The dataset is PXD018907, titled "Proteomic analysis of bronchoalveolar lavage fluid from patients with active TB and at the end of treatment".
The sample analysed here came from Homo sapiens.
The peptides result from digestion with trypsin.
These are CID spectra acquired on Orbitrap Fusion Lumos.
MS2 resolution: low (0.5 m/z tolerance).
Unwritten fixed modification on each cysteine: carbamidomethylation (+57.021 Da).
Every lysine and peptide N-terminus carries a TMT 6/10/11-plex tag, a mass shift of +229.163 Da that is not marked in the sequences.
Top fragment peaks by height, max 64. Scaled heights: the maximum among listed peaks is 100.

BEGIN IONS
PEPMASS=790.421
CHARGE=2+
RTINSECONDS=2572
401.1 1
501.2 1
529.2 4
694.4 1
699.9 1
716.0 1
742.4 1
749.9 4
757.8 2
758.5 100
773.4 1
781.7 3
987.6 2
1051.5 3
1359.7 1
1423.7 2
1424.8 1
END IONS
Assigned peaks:
ion	m/z
y7	1051.5
b2 +GN	401.1
b3 +Q	529.2
a3	501.2
Peptide call: GNQPGLTM[Oxidation]CK (very low) / GNQP[Oxidation]GLTMCK (very low)